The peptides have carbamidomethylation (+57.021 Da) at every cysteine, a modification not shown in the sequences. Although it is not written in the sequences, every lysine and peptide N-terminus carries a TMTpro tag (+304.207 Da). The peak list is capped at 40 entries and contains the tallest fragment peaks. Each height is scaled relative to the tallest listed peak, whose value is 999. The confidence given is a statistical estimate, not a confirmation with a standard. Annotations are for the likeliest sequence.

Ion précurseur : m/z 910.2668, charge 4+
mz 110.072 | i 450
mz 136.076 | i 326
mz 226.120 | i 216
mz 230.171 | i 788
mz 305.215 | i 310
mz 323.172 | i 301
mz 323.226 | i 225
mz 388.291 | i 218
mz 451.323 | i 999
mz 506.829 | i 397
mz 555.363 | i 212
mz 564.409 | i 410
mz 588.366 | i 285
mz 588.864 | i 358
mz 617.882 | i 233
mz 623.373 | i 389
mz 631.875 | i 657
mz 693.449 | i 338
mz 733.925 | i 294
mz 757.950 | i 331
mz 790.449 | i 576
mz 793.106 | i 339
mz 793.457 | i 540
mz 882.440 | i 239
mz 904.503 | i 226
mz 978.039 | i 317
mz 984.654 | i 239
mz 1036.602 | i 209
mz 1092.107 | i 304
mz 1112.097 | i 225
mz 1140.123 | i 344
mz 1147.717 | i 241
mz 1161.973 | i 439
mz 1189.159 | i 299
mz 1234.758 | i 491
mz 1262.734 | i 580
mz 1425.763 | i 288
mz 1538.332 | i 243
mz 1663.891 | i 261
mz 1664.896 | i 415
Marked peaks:
451.323 y1 +K
564.409 y2 +L
693.449 y3 +E
790.449 y10^2
904.503 y12^2 +VE
978.039 y13^2 +F
1140.123 y17^2
506.829 b6^2
588.366 b7^2 +Y
1262.734 b8 +S
631.875 b8^2
623.373 b8-17^2
1234.758 a8
226.120 int. PGA
323.172 int. PPGA
136.076 Y immonium
305.215 tag ion
588.864 b7^2 iso1
Rank 1: LREPVLYSPPGAVFVEPNRNEYLELK, probability 0.90
Modified residues: only the fixed ones
Formula: C156[13C]14H267N37[15N]4O46
Theoretical neutral mass: 3637.0165 Da
Matched intensity: 52%
Bond coverage: 10 of 25
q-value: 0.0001
Source protein: SLIT and NTRK-like protein 5 (Slitrk5, Q810B7)
Taxon: Mus musculus

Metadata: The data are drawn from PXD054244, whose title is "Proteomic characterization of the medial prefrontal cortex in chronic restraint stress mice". Sample source (organism): Mus musculus. The sample: material: medial prefrontal cortex. The proteins underwent trypsin digestion. What were the spectra measured on? Orbitrap Fusion Lumos.